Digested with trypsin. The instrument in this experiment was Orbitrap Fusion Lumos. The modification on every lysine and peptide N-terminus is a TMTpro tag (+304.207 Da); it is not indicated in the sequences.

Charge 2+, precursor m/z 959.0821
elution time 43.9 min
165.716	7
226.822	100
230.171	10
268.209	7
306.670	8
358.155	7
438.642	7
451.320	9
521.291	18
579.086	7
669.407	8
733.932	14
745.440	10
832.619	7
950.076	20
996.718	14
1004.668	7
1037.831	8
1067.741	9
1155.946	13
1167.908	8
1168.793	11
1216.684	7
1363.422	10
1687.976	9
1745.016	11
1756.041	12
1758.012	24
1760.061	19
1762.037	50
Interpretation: TDNNTALKK
Posterior probability: 99%
Modifications: only the fixed ones | Molecular formula: C65[13C]21H148N16[15N]6O25 | Monoisotopic mass: 1916.1513 Da | Precursor mass error: -0.8 ppm | Observed mass: 1916.150 Da
Assigned peaks:
165.716	7 n/a
226.822	100 n/a
230.171	10 n/a
268.209	7 n/a
306.670	8 n/a
358.155	7 n/a
438.642	7 n/a
451.320	9 y(1)+
521.291	18 b(2)+
579.086	7 n/a
669.407	8 n/a
733.932	14 b(8)++
745.440	10 n/a
832.619	7 n/a
950.076	20 precursor-H2O++
996.718	14 y(3)+
1004.668	7 n/a
1037.831	8 n/a
1067.741	9 y(4)+
1155.946	13 n/a
1167.908	8 n/a
1168.793	11 y(5)+
1216.684	7 n/a
1363.422	10 n/a
1687.976	9 n/a
1745.016	11 n/a
1756.041	12 n/a
1758.012	24 n/a
1760.061	19 n/a
1762.037	50 n/a